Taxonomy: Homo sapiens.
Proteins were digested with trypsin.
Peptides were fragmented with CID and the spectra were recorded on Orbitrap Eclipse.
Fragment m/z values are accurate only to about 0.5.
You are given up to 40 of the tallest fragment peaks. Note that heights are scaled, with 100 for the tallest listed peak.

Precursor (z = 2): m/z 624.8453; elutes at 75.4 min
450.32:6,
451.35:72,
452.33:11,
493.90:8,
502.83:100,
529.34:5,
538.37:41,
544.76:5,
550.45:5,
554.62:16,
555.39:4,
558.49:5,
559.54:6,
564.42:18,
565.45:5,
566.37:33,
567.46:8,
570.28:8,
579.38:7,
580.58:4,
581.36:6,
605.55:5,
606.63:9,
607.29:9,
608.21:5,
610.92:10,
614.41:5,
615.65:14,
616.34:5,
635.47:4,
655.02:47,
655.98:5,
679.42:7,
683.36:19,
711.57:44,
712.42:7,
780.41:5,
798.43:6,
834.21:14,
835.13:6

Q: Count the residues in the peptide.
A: The peptide is 8 residues long.

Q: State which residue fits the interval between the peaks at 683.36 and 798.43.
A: The gap equals 115.07 and corresponds to aspartate (D), which has a residue mass of 115.03.

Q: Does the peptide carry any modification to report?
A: Affirmative: acetylation on the N-terminus and a TMTpro tag on K8.

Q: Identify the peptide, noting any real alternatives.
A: (ac)-MAPLDLDK(tmtpro), probability 0.99

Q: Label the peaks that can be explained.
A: 502.83 = y6 2+ | 451.35 = y1 | 538.37 = y7 2+ | 566.37 = y2 | 683.36 = b6 | 452.33 = y1 13C | 567.46 = y2 13C | 493.90 = y6-H2O 2+ | 570.28 = b5 | 679.42 = y3 | 798.43 = b7 | 780.41 = b7-H2O